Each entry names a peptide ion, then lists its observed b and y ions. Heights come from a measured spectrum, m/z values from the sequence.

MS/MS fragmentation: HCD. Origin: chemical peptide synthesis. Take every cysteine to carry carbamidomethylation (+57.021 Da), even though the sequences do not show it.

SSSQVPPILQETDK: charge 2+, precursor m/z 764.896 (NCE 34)
147.113:12[y1] 175.071:11[b2] 262.103:2[b3] 262.140:4[y2] 390.162:13[b4] 489.230:7[b5] 492.230:3[y4] 520.785:10[y9++]
620.289:4[y5] 733.373:9[y6] 846.457:3[y7] 943.509:11[y8] 1040.562:100[y9] 1139.631:4[y10]

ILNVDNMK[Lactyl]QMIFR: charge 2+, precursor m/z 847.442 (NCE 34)
175.119:37[y1] 227.175:43[b2] 322.187:36[y2] 341.218:51[b3] 435.271:16[y3] 440.287:4[b4] 566.312:25[y4] 677.336:5[y10++]
694.370:28[y5] 894.487:47[y6] 1025.527:23[y7] 1139.570:55[y8] 1254.597:100[y9] 1353.665:36[y10] 1467.708:43[y11] 1580.792:5[y12]

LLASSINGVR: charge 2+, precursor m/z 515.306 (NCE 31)
175.119:96[y1] 227.175:69[b2] 274.187:14[y2] 298.213:6[b3] 331.209:15[y3] 472.277:19[b5] 558.336:5[y5] 585.361:1[b6]
645.368:22[y6] 732.400:44[y7] 803.437:100[y8] 855.493:1[b9] 916.521:14[y9]

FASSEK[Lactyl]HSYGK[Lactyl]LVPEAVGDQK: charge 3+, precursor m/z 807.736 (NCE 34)
147.113:14[y1] 219.113:14[b2] 275.171:15[y2] 390.198:4[y3] 422.214:17[y8++] 447.220:17[y4] 546.288:15[y5] 617.325:16[y6]
683.817:9[b11++] 746.368:7[y7] 843.421:100[y8] 859.394:6[b7] 942.489:13[y9] 1166.511:7[b10] 1366.627:17[b11] 1578.780:5[b13]

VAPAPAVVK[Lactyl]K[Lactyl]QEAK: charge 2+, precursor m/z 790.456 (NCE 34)
147.113:12[y1] 171.113:12[b2] 218.150:18[y2] 268.166:66[b3] 339.203:12[b4] 347.193:7[y3] 436.255:11[b5] 475.251:10[y4]
487.779:2[y7++] 537.314:2[y8++] 606.361:2[b7] 621.359:70[y10++] 656.877:6[y11++] 675.367:39[y5] 705.404:5[y12++] 740.922:4[y13++]
875.483:53[y6] 974.552:69[y7] 1073.620:42[y8] 1144.657:27[y9] 1241.710:100[y10] 1312.747:16[y11] 1409.800:12[y12]